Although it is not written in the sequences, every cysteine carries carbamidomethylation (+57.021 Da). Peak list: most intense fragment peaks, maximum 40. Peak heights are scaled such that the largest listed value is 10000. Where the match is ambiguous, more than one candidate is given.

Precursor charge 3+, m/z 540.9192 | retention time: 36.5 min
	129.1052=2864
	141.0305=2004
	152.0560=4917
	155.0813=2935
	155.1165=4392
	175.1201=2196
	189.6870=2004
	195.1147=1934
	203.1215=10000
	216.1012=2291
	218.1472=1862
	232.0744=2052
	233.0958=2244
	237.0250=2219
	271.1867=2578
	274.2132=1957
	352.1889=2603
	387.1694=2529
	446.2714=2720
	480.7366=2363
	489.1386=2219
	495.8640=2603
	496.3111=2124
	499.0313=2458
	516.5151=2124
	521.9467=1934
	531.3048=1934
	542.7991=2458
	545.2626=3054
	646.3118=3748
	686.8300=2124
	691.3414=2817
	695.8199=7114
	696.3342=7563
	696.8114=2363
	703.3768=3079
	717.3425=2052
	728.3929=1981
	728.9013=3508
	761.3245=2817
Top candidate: VMTAEEAADAKEAER
How sure: 90%
Alternatives: none
Modifications: none; Error: -6.4 ppm; Protein match: BUD13 homolog (CHLRE_01g003487v5, A0A2K3E4Z9); Location: 363-377; Species: Chlamydomonas reinhardtii; Neutral mass: 1619.736 Da; Order not shown by the fragments: V1-M2, T3-E5, A7-D9, A10-E14
Peak identities:
y1	175.1201
y6	703.3768
y6(2+)	352.1889
y9(2+)	480.7366
y10(2+)	545.2626
y13(2+)	695.8199
y13-H2O(2+)	686.8300
a2	203.1215

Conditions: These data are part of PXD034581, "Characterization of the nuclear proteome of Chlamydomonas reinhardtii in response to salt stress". The sample derives from Chlamydomonas reinhardtii. For digestion, trypsin was used. Spectrometer: maXis.